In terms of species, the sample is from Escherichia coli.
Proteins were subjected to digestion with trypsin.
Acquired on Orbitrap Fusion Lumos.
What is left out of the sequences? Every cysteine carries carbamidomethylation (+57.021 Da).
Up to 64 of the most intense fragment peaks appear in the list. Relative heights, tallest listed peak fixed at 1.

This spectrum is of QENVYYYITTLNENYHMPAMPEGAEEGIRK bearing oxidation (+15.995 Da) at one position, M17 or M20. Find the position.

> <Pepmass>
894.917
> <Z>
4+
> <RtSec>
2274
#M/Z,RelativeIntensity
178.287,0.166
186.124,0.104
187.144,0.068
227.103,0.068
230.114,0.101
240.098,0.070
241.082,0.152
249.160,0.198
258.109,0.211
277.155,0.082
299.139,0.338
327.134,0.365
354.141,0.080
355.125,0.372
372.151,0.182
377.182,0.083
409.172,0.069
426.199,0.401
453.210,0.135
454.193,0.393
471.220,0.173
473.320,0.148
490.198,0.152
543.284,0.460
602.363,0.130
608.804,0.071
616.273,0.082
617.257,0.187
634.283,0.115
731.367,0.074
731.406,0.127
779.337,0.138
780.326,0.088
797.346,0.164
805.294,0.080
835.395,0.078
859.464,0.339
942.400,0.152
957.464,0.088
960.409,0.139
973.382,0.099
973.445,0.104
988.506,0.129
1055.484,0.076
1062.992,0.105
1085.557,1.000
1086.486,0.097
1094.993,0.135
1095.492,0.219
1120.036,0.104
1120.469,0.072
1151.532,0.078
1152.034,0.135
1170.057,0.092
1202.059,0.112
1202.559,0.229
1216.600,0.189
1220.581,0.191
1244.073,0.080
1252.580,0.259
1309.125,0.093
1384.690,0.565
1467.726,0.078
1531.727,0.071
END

It is on M17, making the peptide QENVYYYITTLNENYHM[Oxidation]PAMPEGAEEGIRK. The assignment to M17 agrees with y_11++ at 608.804, y_11+ at 1216.600 and y_13+ at 1384.690, while the assignment to M20 does not.

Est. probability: 99%
Peak annotations:
227.103: internal-PE
230.114: a_2+
240.098: b_2-H2O+
241.082: b_2-NH3+
249.160: internal-YI-CO
258.109: b_2+
277.155: internal-YI
299.139: internal-YY-CO
327.134: internal-YY
354.141: b_3-H2O+
355.125: b_3-NH3+
372.151: b_3+
377.182: internal-NVY
453.210: b_4-H2O+
454.193: b_4-NH3+
471.220: b_4+
473.320: y_4+
490.198: internal-YYY
543.284: y_10++
602.363: y_5+
608.804: y_11++
616.273: b_5-H2O+
617.257: b_5-NH3+
634.283: b_5+
731.406: y_6+
779.337: b_6-H2O+
780.326: b_6-NH3+
797.346: b_6+
835.395: y_22+++
859.464: y_8+
942.400: b_7-H2O+
960.409: b_7+
973.445: y_17++
988.506: y_9+
1055.484: b_8-H2O+
1062.992: y_19-CH4SO++
1085.557: y_10+
1086.486: y_19-NH3++
1094.993: y_19++
1095.492: y_19++ 13C
1151.532: y_20++
1152.034: y_20++ 13C
1170.057: y_21-CH4SO++
1202.059: y_21++
1202.559: y_21++ 13C
1216.600: y_11+
1220.581: y_22-CH4SO++
1244.073: y_22-NH3++
1252.580: y_22++
1309.125: y_23++
1384.690: y_13+
1467.726: y_14-CH4SO+
1531.727: y_14+